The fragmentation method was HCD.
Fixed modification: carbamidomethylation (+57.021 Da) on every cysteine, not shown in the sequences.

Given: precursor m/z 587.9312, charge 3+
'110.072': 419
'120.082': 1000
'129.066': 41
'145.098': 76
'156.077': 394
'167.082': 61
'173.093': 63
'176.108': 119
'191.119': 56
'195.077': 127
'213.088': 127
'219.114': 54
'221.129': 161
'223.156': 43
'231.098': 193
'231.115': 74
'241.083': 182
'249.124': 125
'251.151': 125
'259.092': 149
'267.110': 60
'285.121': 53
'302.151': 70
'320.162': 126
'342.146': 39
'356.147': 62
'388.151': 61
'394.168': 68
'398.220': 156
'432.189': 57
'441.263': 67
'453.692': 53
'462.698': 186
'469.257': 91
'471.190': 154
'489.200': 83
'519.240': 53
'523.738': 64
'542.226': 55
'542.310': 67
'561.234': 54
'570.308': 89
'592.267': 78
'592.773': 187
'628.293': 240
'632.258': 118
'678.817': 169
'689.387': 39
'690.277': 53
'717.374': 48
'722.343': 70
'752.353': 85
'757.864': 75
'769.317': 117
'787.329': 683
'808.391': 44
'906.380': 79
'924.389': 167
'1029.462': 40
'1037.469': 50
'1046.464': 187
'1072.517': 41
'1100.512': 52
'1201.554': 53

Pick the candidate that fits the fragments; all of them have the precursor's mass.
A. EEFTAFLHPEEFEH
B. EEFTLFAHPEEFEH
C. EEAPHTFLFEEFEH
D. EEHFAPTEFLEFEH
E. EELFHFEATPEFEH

A, i.e. EEFTAFLHPEEFEH. Matches among the b and y ions: 18 for A, 15 for B, 9 for C, 7 for D and 8 for E.

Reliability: confident
Peaks accounted for: 110.072 imm(H) | 120.082 imm(F) | 145.098 int TA-CO | 156.077 y1+ | 173.093 int TA | 191.119 int AF-CO | 219.114 int AF | 221.129 int FT-CO | 223.156 int LH-CO | 231.098 a2+ | 231.115 int FT-H2O | 241.083 b2-H2O+ | 249.124 int FT | 251.151 int LH | 259.092 b2+ | 267.110 y2-H2O+ | 285.121 y2+ | 302.151 int FTA-H2O | 320.162 int FTA | 356.147 int PEE | 388.151 b3-H2O+ | 394.168 y6++ | 398.220 int FLH | 432.189 y3+ | 453.692 y7-H2O++ | 462.698 y7++ | 469.257 int AFLH | 489.200 b4-H2O+ | 519.240 y8++ | 561.234 y4+ | 592.773 y9++ | 628.293 y10++ | 632.258 int PEEFE | 678.817 y11++ | 690.277 y5+ | 752.353 y12++ | 769.317 y6-H2O+ | 787.329 y6+ | 906.380 y7-H2O+ | 924.389 y7+ | 1037.469 y8+ | 1072.517 b9+ | 1201.554 b10+